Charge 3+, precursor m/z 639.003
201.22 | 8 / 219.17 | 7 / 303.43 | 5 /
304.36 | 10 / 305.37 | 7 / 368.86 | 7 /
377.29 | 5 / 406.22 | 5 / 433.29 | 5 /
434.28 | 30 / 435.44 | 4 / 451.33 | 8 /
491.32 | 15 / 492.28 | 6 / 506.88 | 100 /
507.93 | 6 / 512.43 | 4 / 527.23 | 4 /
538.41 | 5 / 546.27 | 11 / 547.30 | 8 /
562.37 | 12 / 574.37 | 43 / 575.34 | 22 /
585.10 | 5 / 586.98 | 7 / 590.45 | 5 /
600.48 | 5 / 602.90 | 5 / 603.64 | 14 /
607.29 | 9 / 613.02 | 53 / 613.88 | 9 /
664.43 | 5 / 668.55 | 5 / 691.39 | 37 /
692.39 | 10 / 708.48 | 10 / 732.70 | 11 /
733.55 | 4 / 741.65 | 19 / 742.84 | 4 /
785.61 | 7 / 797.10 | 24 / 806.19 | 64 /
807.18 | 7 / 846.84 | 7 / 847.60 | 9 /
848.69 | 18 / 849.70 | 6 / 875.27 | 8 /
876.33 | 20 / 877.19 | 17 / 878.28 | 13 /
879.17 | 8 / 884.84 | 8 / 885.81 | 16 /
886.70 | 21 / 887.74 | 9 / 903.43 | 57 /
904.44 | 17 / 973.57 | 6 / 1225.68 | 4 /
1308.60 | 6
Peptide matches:
1) [+304.2054]-EQEPDFEEK[+304.2054]R	near certain, 99%
Mods: an iTRAQ 8-plex tag on the N-terminus and an iTRAQ 8-plex tag on K9
Chemical formula: C69[13C]14H131N21[15N]2O28
Calculated monoisotopic mass: 1913.9944 Da
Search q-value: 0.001
From protein: Zinc finger CCCH domain-containing protein 18 (Zc3h18, Q6TQE1)
Neutral mass: 1913.987 Da
Order taken from the database: P4-D5, K9-R10
Fragment matches:
- y(2)(2+), 304.36
- y(3)(2+), 368.86
- a(1), 406.22
- y(4)(2+), 433.29
- b(1), 434.28
- b(1) iso1, 435.44
- y(5)(2+), 506.88
- b(2), 562.37
- y(2), 607.29
- y(7)(2+), 613.02
- y(8)-H2O(2+), 668.55
- b(3), 691.39
- b(3) iso1, 692.39
- y(9)(2+), 741.65
- y(4)-H2O, 847.60
- b(5), 903.43
- b(5) iso1, 904.44
- b(8), 1308.60

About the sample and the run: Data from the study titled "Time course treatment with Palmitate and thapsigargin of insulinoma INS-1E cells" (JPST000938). Species: Rattus rattus. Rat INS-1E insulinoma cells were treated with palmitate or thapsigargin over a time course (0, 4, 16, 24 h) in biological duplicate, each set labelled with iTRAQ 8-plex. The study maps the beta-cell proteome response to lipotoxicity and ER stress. The sample: material: INS-1E insulinoma cells; strain: INS-1E. The peptides come from proteins digested with trypsin. Acquisition details: instrument LTQ Orbitrap Velos, fragmentation CID. Fragment tolerance: 0.5 m/z.